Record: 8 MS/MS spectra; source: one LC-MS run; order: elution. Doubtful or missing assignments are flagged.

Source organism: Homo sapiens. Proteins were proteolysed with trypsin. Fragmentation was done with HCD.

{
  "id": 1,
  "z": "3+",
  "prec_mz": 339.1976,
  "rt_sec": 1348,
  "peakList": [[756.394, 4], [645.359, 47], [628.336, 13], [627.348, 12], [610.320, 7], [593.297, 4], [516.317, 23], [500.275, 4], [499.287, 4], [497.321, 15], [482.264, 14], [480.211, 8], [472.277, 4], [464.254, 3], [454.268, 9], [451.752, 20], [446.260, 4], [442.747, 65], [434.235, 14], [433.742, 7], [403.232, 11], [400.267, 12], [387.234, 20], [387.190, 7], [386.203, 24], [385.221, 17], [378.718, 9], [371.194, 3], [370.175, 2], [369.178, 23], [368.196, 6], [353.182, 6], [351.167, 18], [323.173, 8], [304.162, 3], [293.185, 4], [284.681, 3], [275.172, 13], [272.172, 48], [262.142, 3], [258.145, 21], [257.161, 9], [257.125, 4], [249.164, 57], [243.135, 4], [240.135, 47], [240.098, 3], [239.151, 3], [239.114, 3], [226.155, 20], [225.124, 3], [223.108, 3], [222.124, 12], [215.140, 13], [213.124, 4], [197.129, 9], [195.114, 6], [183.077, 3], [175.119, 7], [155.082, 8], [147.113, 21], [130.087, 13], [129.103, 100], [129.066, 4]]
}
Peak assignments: 129.10 y1-H2O, 130.09 y1-NH3, 147.11 y1, 215.14 a2, 225.12 b2-H2O, 243.14 b2, 257.16 y2-H2O, 258.15 y2-NH3, 275.17 y2, 353.18 internal-EIQ-H2O, 369.18 internal-EKE-H2O, 371.19 internal-EIQ, 378.72 y6-NH3++, 385.22 y3-H2O, 386.20 y3-NH3, 387.19 internal-EKE, 387.23 y6++, 403.23 y3, 442.75 y7-H2O++, 451.75 y7++, 472.28 a4, 482.26 b4-H2O, 499.29 y4-NH3, 500.28 b4, 516.32 y4, 627.35 y5-H2O, 628.34 y5-NH3, 645.36 y5
Candidate: IEKEIQQK (99%)
Backbone bonds with an ion: 7 of 7

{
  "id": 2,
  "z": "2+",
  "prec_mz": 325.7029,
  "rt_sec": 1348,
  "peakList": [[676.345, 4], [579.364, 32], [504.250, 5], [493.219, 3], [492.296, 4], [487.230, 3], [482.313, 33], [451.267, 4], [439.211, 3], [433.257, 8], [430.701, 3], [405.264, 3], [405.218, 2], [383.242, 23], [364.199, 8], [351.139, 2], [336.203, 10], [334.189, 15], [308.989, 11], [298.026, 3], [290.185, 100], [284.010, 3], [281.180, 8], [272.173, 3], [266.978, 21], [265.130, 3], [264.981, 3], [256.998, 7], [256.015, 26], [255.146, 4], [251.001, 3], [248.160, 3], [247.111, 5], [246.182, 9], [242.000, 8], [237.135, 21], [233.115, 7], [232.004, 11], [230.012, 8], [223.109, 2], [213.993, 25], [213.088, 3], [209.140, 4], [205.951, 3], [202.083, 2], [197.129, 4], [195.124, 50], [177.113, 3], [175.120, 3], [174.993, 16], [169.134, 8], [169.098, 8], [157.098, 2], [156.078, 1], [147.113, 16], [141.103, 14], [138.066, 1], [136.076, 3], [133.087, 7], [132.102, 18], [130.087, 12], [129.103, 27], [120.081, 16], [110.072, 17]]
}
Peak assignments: 110.07 Imm-H, 129.10 y1-H2O, 130.09 y1-NH3, 141.10 a2, 147.11 y1, 169.10 b2, 246.18 y2, 290.19 y5++, 334.19 internal-PVH, 336.20 internal-VHV, 383.24 y3, 433.26 internal-PVHV, 482.31 y4, 579.36 y5
Candidate: APVHVK (99%)
Backbone bonds with an ion: 5 of 5

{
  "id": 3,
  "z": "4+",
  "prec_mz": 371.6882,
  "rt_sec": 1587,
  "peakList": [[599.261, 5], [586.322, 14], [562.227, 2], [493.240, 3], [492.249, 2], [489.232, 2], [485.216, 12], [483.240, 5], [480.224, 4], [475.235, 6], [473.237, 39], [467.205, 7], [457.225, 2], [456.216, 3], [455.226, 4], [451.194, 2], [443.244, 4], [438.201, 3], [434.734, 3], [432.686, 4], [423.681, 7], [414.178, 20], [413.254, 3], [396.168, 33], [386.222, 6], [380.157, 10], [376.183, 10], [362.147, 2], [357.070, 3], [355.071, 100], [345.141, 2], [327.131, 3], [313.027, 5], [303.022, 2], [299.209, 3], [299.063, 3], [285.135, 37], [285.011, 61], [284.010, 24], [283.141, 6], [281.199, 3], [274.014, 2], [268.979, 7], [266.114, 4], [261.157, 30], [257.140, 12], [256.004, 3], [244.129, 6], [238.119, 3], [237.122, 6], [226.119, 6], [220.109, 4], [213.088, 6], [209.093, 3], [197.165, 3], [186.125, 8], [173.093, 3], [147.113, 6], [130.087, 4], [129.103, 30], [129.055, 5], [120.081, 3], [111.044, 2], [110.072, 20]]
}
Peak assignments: 110.07 Imm-H, 120.08 Imm-F, 129.10 y1-H2O, 130.09 y1-NH3, 147.11 y1, 186.13 internal-GK, 213.09 internal-PD, 237.12 y4++, 244.13 y2-NH3, 257.14 a2, 261.16 y2, 285.14 b2, 299.21 internal-GKL, 327.13 internal-PDN, 376.18 y3, 386.22 y7++, 396.17 b3-H2O, 413.25 internal-NGKL, 414.18 b3, 434.73 y8-NH3++, 443.24 y8++, 455.23 y4-H2O, 467.21 b4-H2O, 473.24 y4, 485.22 b4, 586.32 y5, 599.26 b5
Candidate: HFEANNGKLPDNK (99%)
Backbone bonds with an ion: 10 of 12

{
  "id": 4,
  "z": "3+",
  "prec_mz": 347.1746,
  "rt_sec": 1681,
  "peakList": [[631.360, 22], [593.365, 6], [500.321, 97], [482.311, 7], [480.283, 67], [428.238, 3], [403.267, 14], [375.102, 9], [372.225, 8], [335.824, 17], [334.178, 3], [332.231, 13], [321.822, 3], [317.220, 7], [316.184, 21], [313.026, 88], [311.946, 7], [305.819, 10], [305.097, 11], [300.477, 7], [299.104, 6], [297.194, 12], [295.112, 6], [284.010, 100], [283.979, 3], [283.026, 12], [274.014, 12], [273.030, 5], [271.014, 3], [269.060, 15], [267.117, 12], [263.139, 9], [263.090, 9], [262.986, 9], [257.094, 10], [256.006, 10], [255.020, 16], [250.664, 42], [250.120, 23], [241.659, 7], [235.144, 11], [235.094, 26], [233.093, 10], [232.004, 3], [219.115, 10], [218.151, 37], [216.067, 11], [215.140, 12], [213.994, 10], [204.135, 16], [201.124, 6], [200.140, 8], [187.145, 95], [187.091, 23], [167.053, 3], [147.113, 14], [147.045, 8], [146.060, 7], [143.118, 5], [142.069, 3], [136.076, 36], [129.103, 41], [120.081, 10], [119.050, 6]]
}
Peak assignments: 129.10 y1-H2O, 136.08 Imm-Y, 147.11 y1, 204.14 y2, 250.12 a2, 250.66 y5++, 297.19 internal-PAK, 316.18 y6++, 332.23 y3, 403.27 y4, 500.32 y5, 631.36 y6
Candidate: NYMMPAKGK (99%)
Backbone bonds with an ion: 6 of 8

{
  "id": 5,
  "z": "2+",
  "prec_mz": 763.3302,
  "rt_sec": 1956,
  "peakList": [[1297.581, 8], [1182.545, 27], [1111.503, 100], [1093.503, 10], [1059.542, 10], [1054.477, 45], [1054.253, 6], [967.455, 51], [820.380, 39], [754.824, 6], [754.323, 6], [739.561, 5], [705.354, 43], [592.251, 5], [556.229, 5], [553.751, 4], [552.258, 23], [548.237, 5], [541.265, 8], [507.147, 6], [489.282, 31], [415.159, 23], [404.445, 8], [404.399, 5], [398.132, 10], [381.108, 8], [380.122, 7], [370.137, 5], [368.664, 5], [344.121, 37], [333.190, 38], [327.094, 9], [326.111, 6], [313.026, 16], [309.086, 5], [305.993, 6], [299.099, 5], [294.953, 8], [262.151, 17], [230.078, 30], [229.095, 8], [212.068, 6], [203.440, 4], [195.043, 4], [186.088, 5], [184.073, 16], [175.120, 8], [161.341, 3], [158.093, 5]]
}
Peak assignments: 158.09 y1-NH3, 175.12 y1, 212.07 b2-NH3, 229.10 b2, 230.08 internal-NN[Deamidated], 262.15 y2, 326.11 b3-H2O, 327.09 b3-NH3, 333.19 y3, 344.12 b3, 398.13 b4-NH3, 415.16 b4, 489.28 y5, 705.35 y7, 754.32 prec-H2O++, 754.82 prec-NH3++, 820.38 y8, 967.46 y9, 1054.48 y10, 1093.50 y11-H2O, 1111.50 y11, 1182.55 y12, 1297.58 y13
Candidate: NNN[Deamidated]AGSFDSEGVASR (45%); NN[Deamidated]NAGSFDSEGVASR (40%); N[Deamidated]NNAGSFDSEGVASR (10%)

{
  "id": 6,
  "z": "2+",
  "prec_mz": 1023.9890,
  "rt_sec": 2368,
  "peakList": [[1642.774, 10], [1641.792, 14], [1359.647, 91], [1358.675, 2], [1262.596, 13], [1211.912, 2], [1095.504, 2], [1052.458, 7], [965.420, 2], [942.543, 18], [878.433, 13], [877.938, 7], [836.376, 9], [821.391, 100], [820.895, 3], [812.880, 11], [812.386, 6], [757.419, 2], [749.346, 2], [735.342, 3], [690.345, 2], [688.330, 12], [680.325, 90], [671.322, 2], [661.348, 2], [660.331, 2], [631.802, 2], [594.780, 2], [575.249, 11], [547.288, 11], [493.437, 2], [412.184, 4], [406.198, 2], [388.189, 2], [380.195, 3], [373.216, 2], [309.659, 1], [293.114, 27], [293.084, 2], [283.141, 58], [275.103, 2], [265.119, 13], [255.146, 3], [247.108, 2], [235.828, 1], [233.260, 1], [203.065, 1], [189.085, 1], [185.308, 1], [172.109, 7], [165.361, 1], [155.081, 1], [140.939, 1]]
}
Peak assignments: 155.08 internal-PG, 265.12 a2, 275.10 b2-H2O, 283.14 internal-PGQ, 293.11 b2, 373.22 y3, 380.20 internal-PGQP, 388.19 b3-H2O, 406.20 b3, 547.29 y5, 631.80 y12++, 671.32 y13-H2O++, 680.33 y13++, 688.33 b6, 735.34 y14-H2O++, 749.35 y7, 812.39 y16-H2O++, 812.88 y16-NH3++, 821.39 y16++, 836.38 y8, 877.94 y17++, 878.43 y17++ isotope, 965.42 y9, 1052.46 y10, 1262.60 y12, 1359.65 y13, 1641.79 y16
Candidate: EYIPGQPPLSQ[Deamidated]SSDSSPTR (99%)
Backbone bonds with an ion: 10 of 18

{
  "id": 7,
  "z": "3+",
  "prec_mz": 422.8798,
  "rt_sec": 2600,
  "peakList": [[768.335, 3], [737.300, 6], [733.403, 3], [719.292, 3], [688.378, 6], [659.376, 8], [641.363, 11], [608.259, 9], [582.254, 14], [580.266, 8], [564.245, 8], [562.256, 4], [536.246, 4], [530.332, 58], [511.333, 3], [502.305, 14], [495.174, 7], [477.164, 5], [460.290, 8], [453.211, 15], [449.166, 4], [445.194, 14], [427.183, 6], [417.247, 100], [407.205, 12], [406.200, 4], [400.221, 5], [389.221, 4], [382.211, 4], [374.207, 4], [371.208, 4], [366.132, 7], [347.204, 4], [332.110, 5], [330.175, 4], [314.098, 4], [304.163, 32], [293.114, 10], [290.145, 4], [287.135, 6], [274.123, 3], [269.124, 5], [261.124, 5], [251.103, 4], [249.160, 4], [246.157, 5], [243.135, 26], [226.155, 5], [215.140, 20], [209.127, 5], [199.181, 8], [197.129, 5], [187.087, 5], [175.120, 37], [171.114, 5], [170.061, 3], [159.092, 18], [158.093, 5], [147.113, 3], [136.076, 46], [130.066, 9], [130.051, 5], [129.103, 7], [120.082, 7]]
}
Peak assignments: 136.08 Imm-Y, 158.09 y1-NH3, 175.12 y1, 209.13 y3++, 215.14 a2, 243.14 b2, 287.14 y2-NH3, 293.11 internal-YE, 304.16 y2, 314.10 internal-ESD-H2O, 332.11 internal-ESD, 366.13 internal-SDY, 400.22 y3-NH3, 406.20 internal-YEI, 417.25 y3, 427.18 b4-H2O, 445.19 b4, 495.17 internal-ESDY, 530.33 y4, 580.27 a5, 608.26 b5, 641.36 y5-H2O, 659.38 y5, 719.29 b6-H2O, 737.30 b6
Candidate: LESDYEILER (99%)
Backbone bonds with an ion: 7 of 9

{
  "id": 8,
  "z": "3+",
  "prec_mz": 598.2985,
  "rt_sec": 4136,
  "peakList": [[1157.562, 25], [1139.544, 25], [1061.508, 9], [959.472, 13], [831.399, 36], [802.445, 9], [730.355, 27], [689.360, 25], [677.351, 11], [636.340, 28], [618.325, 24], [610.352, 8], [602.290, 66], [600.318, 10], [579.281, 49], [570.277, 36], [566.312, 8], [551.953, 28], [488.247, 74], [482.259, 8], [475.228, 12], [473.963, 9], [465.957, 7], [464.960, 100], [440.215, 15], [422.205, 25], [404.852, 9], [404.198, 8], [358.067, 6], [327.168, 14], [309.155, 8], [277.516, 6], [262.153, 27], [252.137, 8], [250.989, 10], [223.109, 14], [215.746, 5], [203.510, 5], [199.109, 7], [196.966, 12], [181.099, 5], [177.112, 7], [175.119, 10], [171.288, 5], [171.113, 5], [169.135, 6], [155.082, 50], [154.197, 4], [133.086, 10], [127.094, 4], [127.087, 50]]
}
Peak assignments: 127.09 a2, 155.08 b2, 171.11 internal-TP-CO, 175.12 y1, 181.10 internal-TP-H2O, 199.11 internal-TP, 252.14 b3, 262.15 y2, 309.16 internal-PTQ-H2O, 327.17 internal-PTQ, 422.21 b5-H2O, 440.22 b5, 488.25 y4, 570.28 y10-H2O++, 579.28 y10++, 602.29 y5, 618.33 b7-H2O, 636.34 b7, 677.35 y12++, 730.36 y6, 831.40 y7, 959.47 y8, 1139.54 y10-H2O, 1157.56 y10
Candidate: GPPSTPVPTQTQNPESR (99%)
Backbone bonds with an ion: 11 of 16